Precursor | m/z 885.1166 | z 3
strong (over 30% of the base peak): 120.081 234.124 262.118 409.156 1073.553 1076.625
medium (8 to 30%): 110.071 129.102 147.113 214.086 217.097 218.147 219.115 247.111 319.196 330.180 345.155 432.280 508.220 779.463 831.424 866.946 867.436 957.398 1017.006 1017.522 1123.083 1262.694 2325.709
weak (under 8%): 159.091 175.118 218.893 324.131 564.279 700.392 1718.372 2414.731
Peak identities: 147.113 is y1 +K; 218.147 is y2 +A; 319.196 is y3 +T; 432.280 is y4 +L; 779.463 is y7 +FTV; 1076.625 is y10 +PSI; 1262.694 is y12 +AD; 700.392 is y13^2 +H; 831.424 is y15^2 +FD; 866.946 is y16^2 +A; 1017.006 is y19^2 +NSV; 1073.553 is y20^2 +I; 1123.083 is y21^2 +V; 262.118 is b2 +NF; 409.156 is b3 +M(ox); 508.220 is b4 +V; 129.102 is y1-H2O; 345.155 is b3-CH4SO; 234.124 is a2; 219.115 is int. M(ox)V-CO; 247.111 is int. M(ox)V; 324.131 is int. DHA; 110.071 is immonium H; 120.081 is immonium F
Matches: {"NFM(ox)VINSVAFDHADPSIFTVLTAK": "99%"}
Chemical formula: C121H185N29O36S
Calculated mass: 2652.3258 Da
Precursor mass error: +0.8 ppm
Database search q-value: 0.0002
Protein match: Homogentisate 1,2-dioxygenase (HGD, Q93099)
Protein's organism: Homo sapiens

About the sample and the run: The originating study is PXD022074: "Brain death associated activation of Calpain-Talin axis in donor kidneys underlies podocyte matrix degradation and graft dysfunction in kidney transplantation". The sample was prepared from Homo sapiens. Sample details: run type: fraction series; material: kidney cortex biopsy, pooled; fraction: gel slice 14. Protease for the digest: trypsin. Mass spectrometer: Q Exactive HF.